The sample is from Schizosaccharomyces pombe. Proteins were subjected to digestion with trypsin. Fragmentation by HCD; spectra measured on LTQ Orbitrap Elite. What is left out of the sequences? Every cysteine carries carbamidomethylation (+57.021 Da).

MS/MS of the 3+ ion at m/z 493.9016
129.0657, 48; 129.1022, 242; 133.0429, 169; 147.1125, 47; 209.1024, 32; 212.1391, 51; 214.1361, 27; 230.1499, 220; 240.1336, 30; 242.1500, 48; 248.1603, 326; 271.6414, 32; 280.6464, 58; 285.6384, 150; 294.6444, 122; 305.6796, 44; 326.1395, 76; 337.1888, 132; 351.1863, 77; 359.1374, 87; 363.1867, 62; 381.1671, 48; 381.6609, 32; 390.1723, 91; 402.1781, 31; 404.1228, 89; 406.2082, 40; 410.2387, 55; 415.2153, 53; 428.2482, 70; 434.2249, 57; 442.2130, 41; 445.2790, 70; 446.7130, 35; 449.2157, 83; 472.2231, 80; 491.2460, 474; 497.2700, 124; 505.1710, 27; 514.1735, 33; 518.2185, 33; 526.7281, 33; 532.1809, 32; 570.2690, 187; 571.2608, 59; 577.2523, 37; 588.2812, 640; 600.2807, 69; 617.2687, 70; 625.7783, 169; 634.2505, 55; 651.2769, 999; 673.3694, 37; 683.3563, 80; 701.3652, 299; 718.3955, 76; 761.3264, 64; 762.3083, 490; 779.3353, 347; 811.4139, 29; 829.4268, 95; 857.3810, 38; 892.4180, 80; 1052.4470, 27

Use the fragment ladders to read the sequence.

Converting the precursor at m/z 493.9016 (3+) to neutral mass gives 1478.683 Da.

Starting from water plus a proton (19.018), the y series reads from the C-terminus:
y1 147.1125: +128.0947 = K
y2 248.1603: +101.0478 = T
y3 363.1867: +115.0264 = D
y4 434.2249: +71.0382 = A
y5 491.2460: +57.0211 = G
y6 651.2769: +160.0309 = C(+57.02)
y7 779.3353: +128.0584 = Q
y8 892.4180: +113.0827 = L/I
y9 1052.4470: +160.0290 = C(+57.02)
From the final y ion to the full peptide (MH+): 427.24 = unidentified residues

b series | from N-terminus | start H+ (1.007):
b2 230.1499: +229.1426 = a gap that fits K + T (order open)
b4 428.2482: +198.0983 = a gap that fits P + T (order open)
b5 588.2812: +160.0330 = C(+57.02)
b6 701.3652: +113.0840 = L/I
b7 829.4268: +128.0616 = Q

What the steps support is {229.1426}{198.0983}CLQCGADTK; they leave the rest open. L is written for L/I.

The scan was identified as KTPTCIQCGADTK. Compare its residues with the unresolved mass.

KT accounts for the 229.1426 gap (calc. 229.143).
PT accounts for the 198.0983 gap (calc. 198.100).
Calculated mass 1478.686 Da; observed 1478.683 Da.

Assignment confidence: firm, 99%
Fragment assignments:
y1 +K: 147.1125
y2 +T: 248.1603
y3 +D: 363.1867
y4 +A: 434.2249
y5 +G: 491.2460
y6 +C: 651.2769
y6++: 326.1395
y7 +Q: 779.3353
y7++: 390.1723
y8 +I: 892.4180
y8++: 446.7130
y9 +C: 1052.4470
y9++: 526.7281
y10++ +T: 577.2523
y11++ +P: 625.7783
b2 +KT: 230.1499
b4 +PT: 428.2482
b5 +C: 588.2812
b5++: 294.6444
b6 +I: 701.3652
b6++: 351.1863
b7 +Q: 829.4268
b7++: 415.2153
y1-H2O: 129.1022
y4-NH3++: 209.1024
y6-NH3: 634.2505
y7-H2O: 761.3264
y7-NH3: 762.3083
y7-H2O++: 381.1671
y7-NH3++: 381.6609
y9-NH3++: 518.2185
y11-NH3++: 617.2687
b2-H2O: 212.1391
b4-H2O: 410.2387
b5-H2O: 570.2690
b5-H2O++: 285.6384
b6-H2O: 683.3563
b7-H2O: 811.4139
b7-H2O++: 406.2082
a6: 673.3694
int. GA: 129.0657
int. IQ: 242.1500
int. PTC: 359.1374
int. CIQ: 402.1781
int. CGAD: 404.1228
int. PTCI: 472.2231
int. PTCIQ: 600.2807
Imm-C(cam): 133.0429